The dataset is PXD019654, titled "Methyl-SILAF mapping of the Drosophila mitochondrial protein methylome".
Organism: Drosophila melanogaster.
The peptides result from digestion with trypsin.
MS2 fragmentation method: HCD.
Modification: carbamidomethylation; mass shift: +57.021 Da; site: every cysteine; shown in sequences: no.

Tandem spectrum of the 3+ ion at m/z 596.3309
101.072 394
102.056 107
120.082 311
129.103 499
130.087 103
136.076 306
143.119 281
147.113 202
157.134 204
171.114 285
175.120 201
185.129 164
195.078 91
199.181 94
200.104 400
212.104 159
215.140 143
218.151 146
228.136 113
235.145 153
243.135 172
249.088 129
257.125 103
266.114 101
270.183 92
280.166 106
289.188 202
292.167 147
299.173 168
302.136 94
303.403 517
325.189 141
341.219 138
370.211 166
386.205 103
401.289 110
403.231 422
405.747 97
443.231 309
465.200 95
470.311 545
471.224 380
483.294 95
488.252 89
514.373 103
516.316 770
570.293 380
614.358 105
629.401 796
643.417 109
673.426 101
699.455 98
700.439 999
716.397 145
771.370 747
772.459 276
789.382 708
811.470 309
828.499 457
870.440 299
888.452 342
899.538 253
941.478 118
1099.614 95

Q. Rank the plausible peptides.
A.
  QPVYVSDVAQAIINAAK: confident, 99%

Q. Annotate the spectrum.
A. [(147.113, "y(1) +K"), (218.151, "y(2) +A"), (289.188, "y(3) +A"), (403.231, "y(4) +N"), (516.316, "y(5) +I"), (629.401, "y(6) +I"), (700.439, "y(7) +A"), (828.499, "y(8) +Q"), (899.538, "y(9) +A"), (325.189, "b(3) +QPV"), (488.252, "b(4) +Y"), (789.382, "b(7) +VSD"), (888.452, "b(8) +V"), (129.103, "y(1)-H2O"), (130.087, "y(1)-NH3"), (386.205, "y(4)-NH3"), (811.470, "y(8)-NH3"), (471.224, "b(4)-NH3"), (570.293, "b(5)-NH3"), (771.370, "b(7)-H2O"), (870.440, "b(8)-H2O"), (941.478, "b(9)-H2O"), (101.072, "a(1)"), (143.119, "internal VA-CO"), (157.134, "internal AI-CO"), (171.114, "internal VA"), (185.129, "internal AI"), (200.104, "internal AQ"), (228.136, "internal IN"), (257.125, "internal NAA"), (299.173, "internal VAQ"), (302.136, "internal VSD"), (341.219, "internal IIN"), (370.211, "internal VAQA"), (465.200, "internal YVSD"), (136.076, "Imm-Y")]

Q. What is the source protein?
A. NADH dehydrogenase [ubiquinone] 1 alpha subcomplex subunit 9, mitochondrial (CG6020-RA, A0A024E3A5), residues 257 to 273; it is shared, with other genes numbering 2.

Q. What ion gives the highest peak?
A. m/z: 700.439 | Ion: y(7) | Description: the last 7 residues (AIINAAK), charge 1+